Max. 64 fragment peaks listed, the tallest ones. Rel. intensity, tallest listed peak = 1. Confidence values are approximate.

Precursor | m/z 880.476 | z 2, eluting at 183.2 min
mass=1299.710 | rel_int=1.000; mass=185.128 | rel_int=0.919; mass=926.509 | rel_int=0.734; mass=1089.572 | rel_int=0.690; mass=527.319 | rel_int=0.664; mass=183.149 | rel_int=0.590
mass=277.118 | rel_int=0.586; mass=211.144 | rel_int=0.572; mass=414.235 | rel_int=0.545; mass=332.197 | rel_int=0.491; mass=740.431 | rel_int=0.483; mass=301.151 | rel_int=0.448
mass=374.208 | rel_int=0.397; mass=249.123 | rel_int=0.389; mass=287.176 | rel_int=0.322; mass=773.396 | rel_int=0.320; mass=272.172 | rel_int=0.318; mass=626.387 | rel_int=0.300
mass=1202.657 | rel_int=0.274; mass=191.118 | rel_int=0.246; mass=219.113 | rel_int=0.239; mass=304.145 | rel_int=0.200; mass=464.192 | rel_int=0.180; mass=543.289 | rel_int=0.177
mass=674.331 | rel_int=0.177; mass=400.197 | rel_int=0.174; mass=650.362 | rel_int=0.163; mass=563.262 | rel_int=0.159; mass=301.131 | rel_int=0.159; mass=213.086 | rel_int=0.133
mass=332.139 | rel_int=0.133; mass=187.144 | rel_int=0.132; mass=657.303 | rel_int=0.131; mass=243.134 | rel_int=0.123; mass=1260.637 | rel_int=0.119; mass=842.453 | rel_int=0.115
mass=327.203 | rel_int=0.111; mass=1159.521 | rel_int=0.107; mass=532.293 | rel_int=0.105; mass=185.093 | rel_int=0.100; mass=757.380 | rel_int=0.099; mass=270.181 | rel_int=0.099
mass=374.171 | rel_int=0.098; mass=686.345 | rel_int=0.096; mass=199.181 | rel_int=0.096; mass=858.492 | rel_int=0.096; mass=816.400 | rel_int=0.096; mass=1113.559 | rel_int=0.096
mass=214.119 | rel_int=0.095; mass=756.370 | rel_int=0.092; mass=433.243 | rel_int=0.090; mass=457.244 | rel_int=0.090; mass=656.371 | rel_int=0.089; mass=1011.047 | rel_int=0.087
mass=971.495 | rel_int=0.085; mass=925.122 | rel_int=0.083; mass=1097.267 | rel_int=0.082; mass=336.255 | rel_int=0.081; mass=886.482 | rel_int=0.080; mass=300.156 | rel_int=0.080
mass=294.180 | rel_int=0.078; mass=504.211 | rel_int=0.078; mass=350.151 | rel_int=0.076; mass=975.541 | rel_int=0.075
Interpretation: LAFEPLYWNVLLD[-18.0106]GK - 0.85; alternatively none of these - 0.15
Modifications: dehydration on D13; Formula: C87H126N18O21; Intensity explained: 74%; Organism: Chlorobaculum tepidum; Precursor neutral mass: 1758.937 Da; Order not fixed by the main ion series: L1-A2, D13-K15
Annotated peaks: y3 (301.15), y4 (414.24), y5 (527.32), y6 (626.39), y7 (740.43), y8 (926.51), y9 (1089.57), y10 (1202.66), y11 (1299.71), y11++ (650.36), b2 (185.13), b3 (332.20), PL-CO internal (183.15), AF-CO internal (191.12), PL internal (211.14), NV internal (214.12), AF internal (219.11), FE-CO internal (249.12), FE internal (277.12), WN internal (301.13), NVL internal (327.20), YW internal (350.15), FEP internal (374.17), PLY internal (374.21), WNV internal (400.20), YWN internal (464.19), YWNV internal (563.26), PLYWN internal (674.33), PLYWNV internal (773.40)

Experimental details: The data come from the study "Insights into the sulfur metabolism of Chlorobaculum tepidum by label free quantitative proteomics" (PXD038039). The biological material was derived from Chlorobaculum tepidum TLS. Recorded for this sample: material: whole cell lysate; time: 40 hours post incubation. The protein sample was treated with trypsin for digestion. Precursors were fragmented using HCD.